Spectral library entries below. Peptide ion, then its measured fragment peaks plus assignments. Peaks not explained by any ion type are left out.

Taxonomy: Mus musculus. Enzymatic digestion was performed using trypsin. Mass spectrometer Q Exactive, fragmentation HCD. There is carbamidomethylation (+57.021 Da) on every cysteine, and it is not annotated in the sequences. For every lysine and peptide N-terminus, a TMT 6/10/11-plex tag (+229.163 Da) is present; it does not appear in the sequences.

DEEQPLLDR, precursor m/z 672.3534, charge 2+
112.0873 12 immonium R-NH3
158.0925 22 y1-NH3
175.1191 100 y1
230.1703 62 tag ion
290.1465 4 y2
345.1975 24 b1
446.2451 10 a2
474.2397 17 b2
575.2874 7 a3
603.2820 25 b3
613.3668 4 y5
703.3453 4 a4
731.3408 36 b4
741.4244 5 y6
870.4645 4 y7
941.4758 10 b6
999.5093 11 y8
Certainty: 0.99

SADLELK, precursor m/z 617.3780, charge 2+
230.1706 100 tag ion
243.1349 1 internal LE
289.2080 13 a1
317.2026 25 b1
358.1623 1 internal DLE
359.2506 2 y1-NH3
360.2448 8 a2
376.2763 50 y1
388.2401 10 b2
485.2582 2 b3-H2O
489.3608 52 y2
503.2670 95 b3
600.3937 5 y3-H2O
608.3730 4 prec-H2O(2+)
717.3993 8 a5
731.4874 31 y4
745.3936 37 b5
830.4863 2 a6
846.5173 9 y5
858.4793 11 b6
917.5545 6 y6
Certainty: 0.90